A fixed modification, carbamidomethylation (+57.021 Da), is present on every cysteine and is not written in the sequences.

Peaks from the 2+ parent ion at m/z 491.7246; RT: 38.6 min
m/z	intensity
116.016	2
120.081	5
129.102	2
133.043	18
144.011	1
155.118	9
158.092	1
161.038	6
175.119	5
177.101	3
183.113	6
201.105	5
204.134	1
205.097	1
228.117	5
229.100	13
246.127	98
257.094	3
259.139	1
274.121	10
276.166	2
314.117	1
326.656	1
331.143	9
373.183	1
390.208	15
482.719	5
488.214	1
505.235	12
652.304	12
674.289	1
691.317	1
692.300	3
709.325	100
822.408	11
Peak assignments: 709.325 -> y6, 246.127 -> a2, 133.043 -> a1, 390.208 -> y3, 652.304 -> y5, 505.235 -> y4, 822.408 -> y7, 274.121 -> b2, 331.143 -> b3, 120.081 -> Imm-F, 482.719 -> p-H2O++, 175.119 -> y1, 692.300 -> y6-NH3, 177.101 -> int. GF-CO, 276.166 -> y2, 205.097 -> int. GF, 158.092 -> y1-NH3, 488.214 -> y4-NH3, 373.183 -> y3-NH3, 326.656 -> y5++, 259.139 -> y2-NH3, 691.317 -> y6-H2O
Peptide matches:
- CLGFDNTR 99%
Theoretical neutral mass: 981.4338 Da | Bond coverage: 7 of 7 | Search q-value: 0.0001 | Precursor neutral mass: 981.435 Da

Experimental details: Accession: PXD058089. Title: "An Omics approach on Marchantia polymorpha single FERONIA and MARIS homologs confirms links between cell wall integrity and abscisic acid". The sample material stems from Marchantia polymorpha. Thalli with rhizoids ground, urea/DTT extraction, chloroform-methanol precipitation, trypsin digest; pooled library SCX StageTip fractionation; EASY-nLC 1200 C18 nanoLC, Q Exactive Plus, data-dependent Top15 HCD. Experimental condition: run type: fraction series; material: thallus with rhizoids; pooled conditions: Tak-1, Tak-2, Mpfer-1, Mpmri-1; extract: strong cation exchange fractionation; fraction: SCX fraction 7. The proteins had been digested by trypsin. Fragmentation by HCD; spectra measured on Q Exactive Plus.